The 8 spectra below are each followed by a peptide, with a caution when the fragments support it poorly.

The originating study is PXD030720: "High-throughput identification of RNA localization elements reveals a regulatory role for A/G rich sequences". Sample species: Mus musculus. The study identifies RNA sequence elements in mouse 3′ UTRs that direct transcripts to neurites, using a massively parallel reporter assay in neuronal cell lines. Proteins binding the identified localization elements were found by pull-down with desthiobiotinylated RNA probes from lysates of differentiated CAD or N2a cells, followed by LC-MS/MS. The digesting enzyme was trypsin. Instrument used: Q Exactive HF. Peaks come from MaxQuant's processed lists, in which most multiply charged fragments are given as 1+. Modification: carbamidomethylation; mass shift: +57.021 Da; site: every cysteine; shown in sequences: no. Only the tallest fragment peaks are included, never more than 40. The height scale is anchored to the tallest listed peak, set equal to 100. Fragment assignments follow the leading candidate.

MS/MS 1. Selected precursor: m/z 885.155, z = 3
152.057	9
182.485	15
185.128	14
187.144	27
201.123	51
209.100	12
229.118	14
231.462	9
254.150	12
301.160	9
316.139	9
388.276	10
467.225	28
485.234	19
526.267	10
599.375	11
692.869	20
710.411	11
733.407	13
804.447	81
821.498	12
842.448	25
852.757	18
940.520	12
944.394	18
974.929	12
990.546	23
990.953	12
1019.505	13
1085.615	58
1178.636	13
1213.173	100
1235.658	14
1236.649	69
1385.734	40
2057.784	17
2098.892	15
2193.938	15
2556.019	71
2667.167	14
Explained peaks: 187.144: y3++ +LLK | 733.407: y7 | 804.447: y8 +A | 990.546: y10 +SV | 1178.636: y12 +TS | 1235.658: y13 +G | 1213.173: y25++ | 229.118: b2 +EV | 485.234: b5 +ANA | 467.225: b5-H2O | 201.123: a2 | 185.128: int(AL)
Candidates:
1. EVANAVVRPLGQALGTSSVAGSESLLK, 90%
Elemental formula: C114H197N33O39
Calculated mass: 2652.4446 Da
Bond coverage: 8 of 26
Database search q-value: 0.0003
Residues whose order the peaks leave open: E1-V2, A3-A5, V6-L14, T16-S17, S18-V19, G21-S24, L25-K27

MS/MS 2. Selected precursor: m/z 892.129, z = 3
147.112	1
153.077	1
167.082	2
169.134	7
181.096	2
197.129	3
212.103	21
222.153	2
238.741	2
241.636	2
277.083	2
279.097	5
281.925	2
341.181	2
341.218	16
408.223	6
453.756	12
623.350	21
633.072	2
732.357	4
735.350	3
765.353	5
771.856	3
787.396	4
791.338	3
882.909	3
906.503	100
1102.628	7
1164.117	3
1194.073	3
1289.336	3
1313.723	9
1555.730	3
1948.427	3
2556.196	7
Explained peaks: 147.112: y1 +K | 341.218: y3 +PP | 623.350: y6 +PAN | 906.503: y9 +PSV | 453.756: y9++ | 1102.628: y11 +PV | 1313.723: y13 +PN | 279.097: b2 +YD | 732.357: b7 | 1555.730: b16-NH3 | 169.134: int(PV-CO) | 197.129: int(PV) | 212.103: int(PN) | 341.181: int(PATA) | 408.223: int(PNPV)
Candidates:
1. YDIPATAATATSPTPNPVPSVPANPPK, 90%
Elemental formula: C120H188N30O39
Calculated mass: 2673.3650 Da
Bond coverage: 8 of 26
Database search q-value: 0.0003
Residues whose order the peaks leave open: Y1-D2, I3-A7, A8-T14, P15-N16, P17-V18, P19-V21, P22-N24

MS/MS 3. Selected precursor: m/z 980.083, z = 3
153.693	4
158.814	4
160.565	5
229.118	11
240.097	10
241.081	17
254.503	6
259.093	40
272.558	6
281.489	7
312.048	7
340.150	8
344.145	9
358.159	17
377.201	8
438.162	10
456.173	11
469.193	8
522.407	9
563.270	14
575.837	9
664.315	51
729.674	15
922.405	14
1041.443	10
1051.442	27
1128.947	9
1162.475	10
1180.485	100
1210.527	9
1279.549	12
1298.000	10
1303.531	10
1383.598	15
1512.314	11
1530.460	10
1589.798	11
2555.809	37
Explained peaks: 377.201: y3 +ETK | 563.270: y5 +GE | 664.315: y6 +T | 922.405: y8 +EE | 1051.442: y9 +E | 1180.485: y10 +E | 1279.549: y11 +V | 1162.475: y10-H2O | 240.097: b2-H2O | 241.081: b2-NH3 | 456.173: b4-H2O | 1041.443: b9-NH3 | 1383.598: b12-H2O | 229.118: int(LD) | 259.093: int(EE) | 340.150: int(ELD-H2O) | 344.145: int(EDV) | 358.159: int(ELD)
Candidates:
1. EQSELDQDLEDVEEVEEEETGEETK, 90%
Elemental formula: C118H184N28O59
Calculated mass: 2937.2258 Da
Bond coverage: 7 of 24
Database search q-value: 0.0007
Residues whose order the peaks leave open: E1-E14, G21-E22, E23-K25

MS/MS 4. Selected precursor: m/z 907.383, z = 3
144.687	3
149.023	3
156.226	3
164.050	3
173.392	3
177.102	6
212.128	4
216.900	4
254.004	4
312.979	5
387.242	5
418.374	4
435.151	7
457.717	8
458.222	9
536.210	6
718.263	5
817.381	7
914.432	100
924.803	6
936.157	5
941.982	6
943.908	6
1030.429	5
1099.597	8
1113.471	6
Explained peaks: 817.381: y8 | 914.432: y9 +P | 457.717: y9++ | 718.263: b7 | 435.151: int(GFDD) | 458.222: y9++ isotope
Candidates:
1. (+42.01)-SGFDDPGIFYSDSFGGDPGAEEGQAR, 60%
2. another sequence or form, 40%

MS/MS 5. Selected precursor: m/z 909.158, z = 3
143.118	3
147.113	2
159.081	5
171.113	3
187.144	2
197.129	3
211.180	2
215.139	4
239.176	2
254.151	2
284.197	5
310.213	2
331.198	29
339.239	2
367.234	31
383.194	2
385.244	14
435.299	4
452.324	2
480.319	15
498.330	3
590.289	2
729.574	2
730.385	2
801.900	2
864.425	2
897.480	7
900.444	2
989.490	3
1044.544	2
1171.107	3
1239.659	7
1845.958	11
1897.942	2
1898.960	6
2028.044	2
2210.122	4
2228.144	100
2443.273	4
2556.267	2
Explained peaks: 147.113: y1 +K | 331.198: y3 +PS | 1239.659: y12 | 1845.958: y17 | 2228.144: y21 | 1171.107: y22++ +L | 171.113: b2 +GL | 284.197: b3 +L | 385.244: b4 +T | 498.330: b5 +L | 2210.122: y21-H2O | 367.234: b4-H2O | 480.319: b5-H2O | 143.118: a2 | 187.144: int(LT-CO) | 197.129: int(VP) | 215.139: int(LT) | 383.194: int(PSPT)
Candidates:
1. GLLTLPSPTPHLQMPNLEDAVAVPSK, 90%
Elemental formula: C122H201N31O37S
Calculated mass: 2724.4520 Da
Bond coverage: 8 of 25
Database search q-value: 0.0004
Residues whose order the peaks leave open: G1-L2, P6-T9, P10-M14, P15-V23, P24-S25

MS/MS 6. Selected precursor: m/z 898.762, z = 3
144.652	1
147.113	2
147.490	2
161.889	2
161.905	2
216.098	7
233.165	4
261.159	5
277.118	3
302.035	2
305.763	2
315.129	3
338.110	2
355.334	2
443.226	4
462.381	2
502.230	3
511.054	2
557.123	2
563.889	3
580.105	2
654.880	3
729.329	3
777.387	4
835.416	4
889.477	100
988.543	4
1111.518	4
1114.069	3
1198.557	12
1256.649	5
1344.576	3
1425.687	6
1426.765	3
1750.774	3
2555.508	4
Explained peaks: 147.113: y1 +K | 889.477: y7 | 988.543: y8 +V | 216.098: b2 +NT | 443.226: b4 +LN | 277.118: int(FE) | 502.230: int(PFEQ)
Candidates:
1. NTLNPYYNESFSFEVPFEQIQK, 60%
2. another sequence or form, 40%

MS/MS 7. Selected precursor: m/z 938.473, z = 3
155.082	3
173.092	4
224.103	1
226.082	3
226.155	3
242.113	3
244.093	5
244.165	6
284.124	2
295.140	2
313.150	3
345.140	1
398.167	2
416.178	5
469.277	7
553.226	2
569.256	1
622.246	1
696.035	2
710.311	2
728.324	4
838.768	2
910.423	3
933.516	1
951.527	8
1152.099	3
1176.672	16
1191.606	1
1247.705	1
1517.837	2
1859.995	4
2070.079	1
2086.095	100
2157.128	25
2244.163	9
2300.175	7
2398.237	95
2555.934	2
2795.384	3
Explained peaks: 244.165: y2 +PK | 469.277: y5 +PGA | 951.527: y10 | 1176.672: y12 +PK | 1247.705: y13 +A | 1517.837: y16 +AQA | 1859.995: y19 +VQD | 2086.095: y21 +PE | 2157.128: y22 +A | 2244.163: y23 +S | 2398.237: y25 +PG | 173.092: b2 +AT | 416.178: b4 +EN | 728.324: b8 | 226.155: y2-H2O | 933.516: y10-H2O | 155.082: b2-H2O | 284.124: b3-H2O | 398.167: b4-H2O | 553.226: b6-NH3 | 710.311: b8-H2O | 224.103: int(PGS-H2O) | 226.082: int(EN-H2O) | 242.113: int(PGS) | 244.093: int(EN) | 295.140: int(SQP-H2O) | 313.150: int(SQP) | 345.140: int(TEN) | 569.256: int(PEVQD)
Candidates:
1. ATENPGSAPEVQDAQAAPKPGLSQPGAPK, 90%
Elemental formula: C120H193N35O43
Calculated mass: 2812.3992 Da
Bond coverage: 12 of 28
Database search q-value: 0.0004
Residues whose order the peaks leave open: A1-T2, E3-N4, P5-G6, P9-E10, V11-D13, A14-A16, P18-K19, P20-Q24, P25-A27, P28-K29

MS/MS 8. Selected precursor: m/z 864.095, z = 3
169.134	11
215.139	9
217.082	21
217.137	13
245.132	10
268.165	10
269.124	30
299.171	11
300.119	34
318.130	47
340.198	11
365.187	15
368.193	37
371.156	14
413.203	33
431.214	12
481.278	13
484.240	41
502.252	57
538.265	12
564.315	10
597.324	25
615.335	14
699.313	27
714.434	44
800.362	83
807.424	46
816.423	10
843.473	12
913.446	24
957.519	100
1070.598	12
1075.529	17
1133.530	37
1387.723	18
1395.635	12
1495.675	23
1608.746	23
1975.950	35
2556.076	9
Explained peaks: 365.187: y3 +MSK | 699.313: y6 +NGY | 800.362: y7 +T | 913.446: y8 +I | 1133.530: y10 +GY | 1495.675: y14 | 1608.746: y15 +I | 1975.950: y19 | 217.082: b2 +TD | 318.130: b3 +T | 431.214: b4 +I | 502.252: b5 +A | 615.335: b6 +I | 300.119: b3-H2O | 413.203: b4-H2O | 484.240: b5-H2O | 597.324: b6-H2O | 215.139: int(TI) | 269.124: int(PNG) | 368.193: int(PNGV) | 481.278: int(PNGVI)
Candidates:
1. TDTIAIPNGVITSSSGYITNGYMSK, 99%
Elemental formula: C112H180N28O40S
Calculated mass: 2589.2632 Da
Bond coverage: 12 of 24
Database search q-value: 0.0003
Residues whose order the peaks leave open: T1-D2, P7-V10, T12-S15, G16-Y17, N20-Y22, M23-K25